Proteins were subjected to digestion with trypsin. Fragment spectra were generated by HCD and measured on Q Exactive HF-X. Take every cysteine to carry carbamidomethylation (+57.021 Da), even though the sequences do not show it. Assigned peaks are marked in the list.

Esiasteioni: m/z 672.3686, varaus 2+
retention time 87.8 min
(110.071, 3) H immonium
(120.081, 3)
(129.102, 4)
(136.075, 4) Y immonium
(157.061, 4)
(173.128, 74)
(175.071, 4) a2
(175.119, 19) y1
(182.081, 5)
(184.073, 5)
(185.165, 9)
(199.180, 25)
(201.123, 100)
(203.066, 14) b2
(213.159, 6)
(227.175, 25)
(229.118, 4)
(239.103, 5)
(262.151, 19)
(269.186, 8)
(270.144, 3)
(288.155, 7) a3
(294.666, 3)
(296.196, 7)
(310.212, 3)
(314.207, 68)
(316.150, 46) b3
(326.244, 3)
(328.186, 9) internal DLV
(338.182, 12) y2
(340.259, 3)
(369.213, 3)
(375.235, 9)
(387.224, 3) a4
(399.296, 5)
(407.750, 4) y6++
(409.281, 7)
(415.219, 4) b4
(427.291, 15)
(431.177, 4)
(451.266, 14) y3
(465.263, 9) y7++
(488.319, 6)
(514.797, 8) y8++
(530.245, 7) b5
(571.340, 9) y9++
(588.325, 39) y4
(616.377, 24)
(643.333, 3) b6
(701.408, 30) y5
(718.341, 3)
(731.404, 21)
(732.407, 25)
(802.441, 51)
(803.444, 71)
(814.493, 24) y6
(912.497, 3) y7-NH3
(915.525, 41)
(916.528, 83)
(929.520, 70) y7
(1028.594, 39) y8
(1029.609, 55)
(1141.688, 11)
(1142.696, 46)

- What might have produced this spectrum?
  - SDLVDLLHLYR (prob. 0.99)
Another precursor seems to contribute: TVLLLADQLISR/2 at m/z 671.41, with 201.123 is b2 | 262.151 is y2 | 314.207 is b3 | 375.235 is y3 | 427.291 is b4 | 488.319 is y4 | 616.377 is y5 | 731.404 is y6 | 802.441 is y7 | 915.525 is y8 | 1141.688 is y10